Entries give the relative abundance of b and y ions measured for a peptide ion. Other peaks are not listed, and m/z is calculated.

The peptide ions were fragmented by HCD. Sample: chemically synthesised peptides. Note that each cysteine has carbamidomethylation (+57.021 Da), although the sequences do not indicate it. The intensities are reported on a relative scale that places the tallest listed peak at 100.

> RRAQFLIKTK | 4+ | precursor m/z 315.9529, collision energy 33
mz[147.11]=21 <y_1>
mz[157.11]=6 <b_2++>
mz[192.63]=12 <b_3++>
mz[248.16]=39 <y_2>
mz[256.66]=100 <b_4++>
mz[330.19]=76 <b_5++>
mz[376.26]=18 <y_3>
mz[384.25]=12 <b_3>
mz[386.73]=33 <b_6++>
mz[443.27]=3 <b_7++>
mz[489.34]=6 <y_4>
mz[512.31]=9 <b_4>
mz[659.37]=12 <b_5>
mz[772.46]=3 <b_6>

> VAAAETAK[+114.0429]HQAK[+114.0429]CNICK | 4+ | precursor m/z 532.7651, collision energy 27
mz[147.11]=8 <y_1>
mz[171.11]=28 <b_2>
mz[242.15]=5 <b_3>
mz[307.14]=7 <y_2>
mz[420.23]=3 <y_3>
mz[468.72]=4 <y_6++>
mz[504.24]=5 <y_7++>
mz[562.94]=6 <y_12+++>
mz[605.96]=6 <y_13+++>
mz[629.64]=30 <y_14+++>
mz[636.80]=5 <y_9++>
mz[653.32]=100 <y_15+++>
mz[676.99]=56 <y_16+++>
mz[694.30]=8 <y_5>
mz[757.87]=8 <y_10++>
mz[793.39]=9 <y_11++>
mz[843.91]=25 <y_12++>
mz[908.43]=17 <y_13++>
mz[943.95]=18 <y_14++>

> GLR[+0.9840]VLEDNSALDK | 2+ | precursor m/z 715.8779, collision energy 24
mz[147.11]=4 <y_1>
mz[171.11]=27 <b_2>
mz[262.14]=14 <y_2>
mz[328.20]=62 <b_3>
mz[375.22]=9 <y_3>
mz[427.27]=36 <b_4>
mz[446.26]=5 <y_4>
mz[502.75]=4 <y_9++>
mz[533.29]=5 <y_5>
mz[540.35]=11 <b_5>
mz[552.28]=4 <y_10++>
mz[630.83]=34 <y_11++>
mz[647.34]=9 <y_6>
mz[669.39]=5 <b_6>
mz[687.37]=2 <y_12++>
mz[762.36]=29 <y_7>
mz[784.42]=2 <b_7>
mz[891.41]=60 <y_8>
mz[985.49]=1 <b_9>
mz[1004.49]=100 <y_9>
mz[1056.53]=2 <b_10>
mz[1103.56]=75 <y_10>
mz[1169.62]=3 <b_11>
mz[1260.64]=2 <y_11>
mz[1284.64]=1 <b_12>

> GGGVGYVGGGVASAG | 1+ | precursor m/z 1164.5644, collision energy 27
mz[147.08]=2 <y_2>
mz[234.11]=4 <y_3>
mz[271.14]=23 <b_4>
mz[305.15]=17 <y_4>
mz[328.16]=12 <b_5>
mz[404.21]=4 <y_5>
mz[461.24]=4 <y_6>
mz[491.22]=63 <b_6>
mz[518.26]=11 <y_7>
mz[575.28]=100 <y_8>
mz[590.29]=83 <b_7>
mz[647.31]=25 <b_8>
mz[674.35]=60 <y_9>
mz[704.34]=20 <b_9>
mz[761.36]=43 <b_10>
mz[837.41]=14 <y_10>
mz[860.43]=85 <b_11>
mz[894.43]=28 <y_11>
mz[931.46]=66 <b_12>
mz[993.50]=5 <y_12>
mz[1018.50]=39 <b_13>
mz[1050.52]=10 <y_13>
mz[1089.53]=38 <b_14>
mz[1107.54]=1 <y_14>

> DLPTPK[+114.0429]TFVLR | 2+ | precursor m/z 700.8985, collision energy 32
mz[175.12]=4 <y_1>
mz[229.12]=5 <b_2>
mz[288.20]=2 <y_2>
mz[326.17]=3 <b_3>
mz[387.27]=1 <y_3>
mz[427.22]=1 <b_4>
mz[487.79]=100 <y_7++>
mz[534.34]=3 <y_4>
mz[538.32]=9 <y_8++>
mz[586.84]=57 <y_9++>
mz[635.39]=9 <y_5>
mz[643.39]=3 <y_10++>
mz[877.53]=4 <y_6>
mz[974.58]=59 <y_7>
mz[1075.63]=12 <y_8>
mz[1172.68]=23 <y_9>